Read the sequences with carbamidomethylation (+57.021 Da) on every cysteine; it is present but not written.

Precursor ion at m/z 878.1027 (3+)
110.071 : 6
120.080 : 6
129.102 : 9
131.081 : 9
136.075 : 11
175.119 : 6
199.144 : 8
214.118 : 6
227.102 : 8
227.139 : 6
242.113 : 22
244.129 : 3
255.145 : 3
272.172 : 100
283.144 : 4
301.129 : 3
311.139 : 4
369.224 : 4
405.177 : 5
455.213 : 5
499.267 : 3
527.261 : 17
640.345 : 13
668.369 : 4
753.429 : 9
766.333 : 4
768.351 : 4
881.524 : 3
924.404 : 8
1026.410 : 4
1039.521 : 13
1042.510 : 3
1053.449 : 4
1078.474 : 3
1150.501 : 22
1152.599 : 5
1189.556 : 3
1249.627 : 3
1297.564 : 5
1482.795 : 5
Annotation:
110.071 Imm-H
120.080 Imm-F
136.075 Imm-Y
175.119 y1
199.144 a2
227.102 internal-PE
227.139 b2
255.145 y2-NH3
272.172 y2
301.129 internal-YH
455.213 internal-PEID
499.267 a4
527.261 b4
640.345 b5
668.369 b11++
753.429 b6
766.333 y6
881.524 b7
924.404 y8
1053.449 y9
1150.501 y10
1297.564 y11
1482.795 b12
Peptide matches:
1. (+26)-SLYHIIKPEIDFPEGTSEYDPR (0.85)
Calculated mass: 2631.2857 Da
Error: +0.2 ppm
Matched intensity: 72%
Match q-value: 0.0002
Neutral mass: 2631.286 Da
Residues whose order the peaks leave open: S1-L2, Y3-H4, P8-D11, G15-T16, S17-D20

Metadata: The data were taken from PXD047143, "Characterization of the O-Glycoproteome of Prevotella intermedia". The sample material stems from Prevotella intermedia ATCC 25611 = DSM 20706. Sample details: strain: ATCC 25611. Enzyme used for proteolysis: trypsin. The measurements were made on Orbitrap Fusion Lumos.